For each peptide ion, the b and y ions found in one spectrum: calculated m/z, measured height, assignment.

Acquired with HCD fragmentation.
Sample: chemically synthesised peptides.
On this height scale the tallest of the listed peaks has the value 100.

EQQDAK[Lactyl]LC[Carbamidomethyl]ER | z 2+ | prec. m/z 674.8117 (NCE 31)
175.119,100 [y1] 258.108,27 [b2] 304.162,18 [y2] 772.347,11 [b6] 572.231,4 [b5] 587.756,4 [b9++] 610.290,3 [y9++] 501.194,1 [b4]
777.392,1 [y5]

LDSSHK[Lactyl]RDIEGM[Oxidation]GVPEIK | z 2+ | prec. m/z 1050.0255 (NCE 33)
486.292,100 [y4] 229.118,53 [b2] 147.113,46 [y1] 316.150,37 [b3] 260.197,36 [y2] 846.439,32 [y8]

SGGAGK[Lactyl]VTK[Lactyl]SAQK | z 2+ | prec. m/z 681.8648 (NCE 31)
734.404,100 [y6] 833.473,70 [y7] 433.241,38 [y4] 633.357,27 [y5] 1090.610,14 [y9] 346.208,14 [y3] 367.706,14 [y6++] 147.113,11 [y1]
275.171,10 [y2] 417.240,6 [y7++] 1033.589,5 [y8] 517.298,4 [y8++] 1218.669,3 [y11] 315.166,2 [b7++] 730.373,2 [b8] 1161.647,1 [y10]
545.809,1 [y9++] 629.325,1 [b7]

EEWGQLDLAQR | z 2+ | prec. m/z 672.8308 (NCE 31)
175.119,100 [y1] 900.490,88 [y8] 715.410,43 [y6] 259.092,43 [b2] 1086.569,33 [y9] 487.299,33 [y4] 602.326,28 [y5] 374.215,21 [y3]
303.178,17 [y2] 843.468,10 [y7] 358.208,5 [y6++] 502.193,5 [b4] 971.447,3 [b8] 858.363,3 [b7] 630.252,2 [b5] 301.666,2 [y5++]

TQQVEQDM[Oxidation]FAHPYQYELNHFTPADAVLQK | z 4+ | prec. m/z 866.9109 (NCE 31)
230.114,100 [b2] 796.346,84 [b13++] 147.113,39 [y1] 358.172,32 [b3] 841.478,27 [y8] 1067.534,26 [y18++] 942.525,15 [y9] 275.171,13 [y2]
388.255,12 [y3] 457.241,11 [b4] 613.830,11 [y11++] 714.342,8 [b6] 1079.177,7 [y27+++] 485.265,7 [y13+++] 830.413,7 [y21+++] 976.404,6 [b8]
1089.594,5 [y10] 1136.063,5 [y19++] 244.166,5 [y4++] 487.324,5 [y4] 937.476,5 [y16++] 917.767,5 [y23+++] 1331.568,5 [b11] 1006.428,4 [b16++]
1226.653,4 [y11] 1019.007,4 [y17++] 670.852,3 [y12++] 875.389,2 [b21+++] 421.243,2 [y8++] 1003.468,2 [y25+++] 879.425,2 [y22+++] 960.453,2 [y24+++]
1123.472,2 [b9] 1428.621,1 [b12] 1340.696,1 [y12] 860.375,1 [b14++] 1719.743,1 [b14] 558.361,1 [y5]

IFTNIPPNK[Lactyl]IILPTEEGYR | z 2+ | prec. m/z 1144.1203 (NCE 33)
1698.906,100 [y14] 849.957,97 [y14++] 851.389,49 [y7] 964.473,42 [y8] 1077.557,34 [y9] 1601.853,26 [y13] 476.250,24 [b4] 1190.642,23 [y10]
175.119,21 [y1] 261.160,19 [b2] 524.246,9 [y4] 589.334,8 [b5] 395.204,8 [y3] 1390.758,7 [y11] 1504.801,7 [y12] 362.207,7 [b3]